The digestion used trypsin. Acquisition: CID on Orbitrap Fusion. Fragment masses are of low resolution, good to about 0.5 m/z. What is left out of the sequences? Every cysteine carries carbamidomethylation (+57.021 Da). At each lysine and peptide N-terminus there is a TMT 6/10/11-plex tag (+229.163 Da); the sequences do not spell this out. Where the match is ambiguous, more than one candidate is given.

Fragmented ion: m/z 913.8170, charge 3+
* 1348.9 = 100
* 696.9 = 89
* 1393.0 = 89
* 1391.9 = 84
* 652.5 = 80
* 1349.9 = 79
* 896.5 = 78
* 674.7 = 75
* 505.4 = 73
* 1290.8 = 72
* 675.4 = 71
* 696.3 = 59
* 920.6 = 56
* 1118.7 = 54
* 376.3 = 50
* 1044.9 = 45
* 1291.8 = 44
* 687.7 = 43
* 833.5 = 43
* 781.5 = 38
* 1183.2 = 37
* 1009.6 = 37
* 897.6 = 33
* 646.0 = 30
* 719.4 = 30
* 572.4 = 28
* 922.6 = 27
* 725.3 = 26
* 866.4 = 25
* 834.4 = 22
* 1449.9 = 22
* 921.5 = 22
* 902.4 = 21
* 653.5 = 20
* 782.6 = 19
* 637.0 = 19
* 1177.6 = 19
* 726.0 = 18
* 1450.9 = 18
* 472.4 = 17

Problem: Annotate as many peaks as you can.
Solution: y1 at 376.3; y2 at 505.4; y3 at 652.5; y4 at 781.5; y5 at 896.5; y6 at 1009.6; y9 at 1348.9; y10 at 1449.9; y10^2+ at 725.3; b4 at 572.4; b5 at 719.4; b6 at 833.5; b7 at 920.6; b9 at 1177.6; b10 at 1290.8; b10^2+ at 646.0; b11 at 1391.9; b11^2+ at 696.3; b14^2+ at 866.4; b15^2+ at 922.6; b17^2+ at 1044.9; b10-18^2+ at 637.0; y3 isotope at 653.5; y4 isotope at 782.6; b6 isotope at 834.4; y5 isotope at 897.6; b7 isotope at 921.5; b10 isotope at 1291.8; y9 isotope at 1349.9; b11 isotope at 1393.0; y10 isotope at 1450.9

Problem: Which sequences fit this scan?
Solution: GTLAFNSPCITPELLDEFEK
Confidence in the match: very high

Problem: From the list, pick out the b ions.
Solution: b4, b5, b6, b7, b9, b10, b11, b14, b15 and b17.

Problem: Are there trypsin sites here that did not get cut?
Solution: Missed cleavages: none.

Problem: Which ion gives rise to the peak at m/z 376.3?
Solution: m/z 376.3 is assigned as y1, that is, the last residue (K), charge 1+.

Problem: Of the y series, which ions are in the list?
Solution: y1, y2, y3, y4, y5, y6, y9 and y10.